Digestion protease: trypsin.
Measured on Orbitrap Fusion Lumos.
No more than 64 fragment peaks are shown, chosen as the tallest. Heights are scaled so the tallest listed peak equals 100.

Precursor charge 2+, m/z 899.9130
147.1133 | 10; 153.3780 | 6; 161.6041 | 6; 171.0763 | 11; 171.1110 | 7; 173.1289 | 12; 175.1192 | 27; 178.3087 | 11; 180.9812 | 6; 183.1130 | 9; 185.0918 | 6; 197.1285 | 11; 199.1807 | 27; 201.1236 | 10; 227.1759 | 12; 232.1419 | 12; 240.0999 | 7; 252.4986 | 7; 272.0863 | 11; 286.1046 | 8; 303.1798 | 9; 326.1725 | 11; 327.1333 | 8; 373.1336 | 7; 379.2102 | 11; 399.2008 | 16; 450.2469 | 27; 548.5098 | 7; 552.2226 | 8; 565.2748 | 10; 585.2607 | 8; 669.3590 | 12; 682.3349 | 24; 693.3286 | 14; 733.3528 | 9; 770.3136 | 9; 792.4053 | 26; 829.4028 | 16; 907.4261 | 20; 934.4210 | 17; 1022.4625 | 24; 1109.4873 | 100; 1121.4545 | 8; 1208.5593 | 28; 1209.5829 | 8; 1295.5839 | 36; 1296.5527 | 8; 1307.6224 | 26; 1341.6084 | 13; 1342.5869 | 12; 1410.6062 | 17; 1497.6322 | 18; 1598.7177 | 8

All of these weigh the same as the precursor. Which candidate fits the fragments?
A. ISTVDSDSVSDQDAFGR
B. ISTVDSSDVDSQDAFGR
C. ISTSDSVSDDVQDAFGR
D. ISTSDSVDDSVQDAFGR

Answer: C, ISTSDSVSDDVQDAFGR.

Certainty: near certain, 99%
Assigned peaks:
ion	m/z
a2	173.1289
y1	175.1192
b2-H2O	183.1130
b2	201.1236
y2	232.1419
y3	379.2102
y4	450.2469
y5	565.2748
y6	693.3286
y7	792.4053
y8	907.4261
y9	1022.4625
y10	1109.4873
y11	1208.5593
y12	1295.5839
y13	1410.6062
y14	1497.6322
y15	1598.7177